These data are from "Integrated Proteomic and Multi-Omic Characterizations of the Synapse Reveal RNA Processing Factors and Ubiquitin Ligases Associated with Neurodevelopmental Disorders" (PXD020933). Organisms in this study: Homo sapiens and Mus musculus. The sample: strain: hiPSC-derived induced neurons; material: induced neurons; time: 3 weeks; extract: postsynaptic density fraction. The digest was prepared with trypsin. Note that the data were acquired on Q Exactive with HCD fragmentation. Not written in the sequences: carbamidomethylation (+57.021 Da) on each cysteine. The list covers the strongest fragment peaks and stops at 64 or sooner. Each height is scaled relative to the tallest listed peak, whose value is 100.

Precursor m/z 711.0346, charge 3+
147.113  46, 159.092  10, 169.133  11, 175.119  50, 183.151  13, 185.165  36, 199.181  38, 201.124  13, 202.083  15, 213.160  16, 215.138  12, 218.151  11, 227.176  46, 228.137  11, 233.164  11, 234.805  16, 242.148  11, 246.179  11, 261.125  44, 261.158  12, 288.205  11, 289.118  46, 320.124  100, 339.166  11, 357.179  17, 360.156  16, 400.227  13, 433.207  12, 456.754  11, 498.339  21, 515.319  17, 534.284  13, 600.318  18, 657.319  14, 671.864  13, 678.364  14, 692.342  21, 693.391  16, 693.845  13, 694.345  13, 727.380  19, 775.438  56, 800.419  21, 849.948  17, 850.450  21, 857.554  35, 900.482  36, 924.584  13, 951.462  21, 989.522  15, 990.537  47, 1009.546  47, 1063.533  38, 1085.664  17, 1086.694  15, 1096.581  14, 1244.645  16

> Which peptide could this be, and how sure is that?
DGFLVEQVFSPHPYPASLK
Assignment confidence: 0.99
Close rivals: none

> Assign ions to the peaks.
320.124 -> b_3+, 775.438 -> y_7+, 1009.546 -> y_9+, 147.113 -> y_1+, 850.450 -> y_15++ isotope, 800.419 -> y_14++, 727.380 -> y_13-NH3++, 357.179 -> int(VEQ), 515.319 -> y_5+, 849.948 -> y_15++, 1096.581 -> y_10+, 201.124 -> y_4-NH3++, 671.864 -> y_12++, 433.207 -> b_4+, 339.166 -> int(VEQ-H2O), 456.754 -> y_8++